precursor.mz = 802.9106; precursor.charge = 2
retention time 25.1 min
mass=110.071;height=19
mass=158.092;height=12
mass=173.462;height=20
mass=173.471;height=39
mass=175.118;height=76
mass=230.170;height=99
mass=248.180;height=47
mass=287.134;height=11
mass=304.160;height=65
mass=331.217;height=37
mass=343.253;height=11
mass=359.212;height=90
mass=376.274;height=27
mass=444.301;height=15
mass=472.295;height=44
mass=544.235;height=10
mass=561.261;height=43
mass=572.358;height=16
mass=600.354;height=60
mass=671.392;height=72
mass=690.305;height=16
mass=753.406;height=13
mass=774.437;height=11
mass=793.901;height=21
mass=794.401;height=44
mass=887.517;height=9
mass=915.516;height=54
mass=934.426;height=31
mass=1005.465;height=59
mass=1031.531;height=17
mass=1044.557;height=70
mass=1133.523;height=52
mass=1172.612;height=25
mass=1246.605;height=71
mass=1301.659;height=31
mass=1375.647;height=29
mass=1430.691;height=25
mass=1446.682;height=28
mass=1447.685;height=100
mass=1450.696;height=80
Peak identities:
- 175.12: y1+ +R
- 304.16: y2+ +E
- 561.26: y4+ +QE
- 690.31: y5+ +E
- 934.43: y7+ +ML
- 1005.47: y8+ +A
- 1133.52: y9+ +Q
- 1246.61: y10+ +L
- 359.21: b1+ +[+229.1629]-E
- 472.30: b2+ +L
- 600.35: b3+ +Q
- 671.39: b4+ +A
- 915.52: b6+ +ML
- 1044.56: b7+ +E
- 1172.61: b8+ +Q
- 1301.66: b9+ +E
- 1430.69: b10+ +E
- 158.09: y1-NH3+
- 287.13: y2-NH3+
- 544.24: y4-NH3+
- 331.22: a1+
- 444.30: a2+
- 572.36: a3+
- 887.52: a6+
- 793.90: precursor-H2O++
- 794.40: precursor-NH3++
- 230.17: cleaved tag
Proposed peptides:
1. [+229.1629]-ELQAMLEQEER, probability 0.99
Formula: C64[13C]4H114N17[15N]O24S; Monoisotopic mass: 1603.8079 Da; Mass error: -0.8 ppm; Explained intensity: 72%; Backbone bonds with an ion: 9 of 10; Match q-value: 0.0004; Precursor neutral mass: 1603.807 Da

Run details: The origin of the sample is Thermochaetoides thermophila. Recorded for this sample: strain: CGMCC 3.17990; material: mycelium; medium: CCM medium; time: 3 days growth; temperature: 30, 50 and 55 °C mixed in one TMT set; fraction: 2. Enzyme used for proteolysis: trypsin. Fragment spectra were generated by HCD and measured on Q Exactive Plus.